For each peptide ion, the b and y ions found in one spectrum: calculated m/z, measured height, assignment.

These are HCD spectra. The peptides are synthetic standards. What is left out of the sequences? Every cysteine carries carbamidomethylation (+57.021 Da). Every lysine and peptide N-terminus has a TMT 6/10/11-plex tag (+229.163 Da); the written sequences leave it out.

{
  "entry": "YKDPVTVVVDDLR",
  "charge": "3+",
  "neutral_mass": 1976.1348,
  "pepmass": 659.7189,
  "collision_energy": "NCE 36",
  "Mz": [175.119, 288.203, 375.749, 403.230, 433.263, 481.789, 531.323, 581.847, 631.381, 680.916, 716.394, 730.450, 787.963, 792.962, 815.462, 845.477, 865.518, 916.510, 1112.631, 1162.687],
  "y": [8, 51, 2, 7, 100, 2, 12, 14, 18, 15, 3, 3, 6, 2, 2, 17, 3, 5, 26, 1],
  "assignment": ["y1", "y2", "b2++", "y3", "b3++", "b4++", "b5++", "b6++", "b7++", "b8++", "y6", "b9++", "b10++", "y12++", "y7", "b11++", "b3", "y8", "y10", "b6"]
}

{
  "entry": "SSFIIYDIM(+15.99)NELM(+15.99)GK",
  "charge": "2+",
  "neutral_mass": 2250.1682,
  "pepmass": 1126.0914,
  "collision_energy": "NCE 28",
  "Mz": [317.202, 376.276, 404.234, 433.297, 551.303, 580.333, 664.387, 693.417, 777.471, 822.459, 936.502, 940.534, 1055.561, 1083.538, 1168.645, 1196.622, 1311.649, 1474.712, 1558.766, 1587.796],
  "y": [15, 14, 17, 42, 44, 23, 90, 19, 100, 9, 19, 45, 81, 18, 26, 31, 15, 19, 4, 9],
  "assignment": ["b1", "y1", "b2", "y2", "b3", "y3", "b4", "y4", "b5", "y5", "y6", "b6", "b7", "y7", "b8", "y8", "y9", "y10", "b11", "y11"]
}

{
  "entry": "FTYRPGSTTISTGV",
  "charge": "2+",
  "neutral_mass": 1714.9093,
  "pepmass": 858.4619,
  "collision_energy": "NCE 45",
  "Mz": [118.086, 175.108, 276.155, 377.239, 476.271, 478.286, 519.782, 570.306, 620.830, 641.350, 677.372, 797.451, 919.473, 1139.605, 1238.638, 1240.652, 1339.685],
  "y": [37, 80, 16, 98, 6, 100, 10, 16, 25, 69, 10, 10, 6, 8, 8, 14, 8],
  "assignment": ["y1", "y2", "y3", "b1", "y5", "b2", "b7++", "b8++", "b9++", "b3", "b10++", "b4", "y10", "b8", "y12", "b9", "y13"]
}

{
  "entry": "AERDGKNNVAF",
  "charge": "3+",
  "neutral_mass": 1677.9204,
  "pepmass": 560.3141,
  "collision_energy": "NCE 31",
  "Mz": [166.086, 237.123, 293.679, 301.207, 351.193, 430.250, 461.271, 558.332, 615.354, 625.346, 672.375, 701.378, 721.909, 757.428, 978.557],
  "y": [53, 32, 13, 11, 100, 24, 5, 8, 11, 37, 37, 11, 37, 34, 42],
  "assignment": ["y1", "y2", "b3++", "b1", "b4++", "b2", "y6++", "b6++", "b7++", "y9++", "b8++", "b4", "b9++", "b10++", "y7"]
}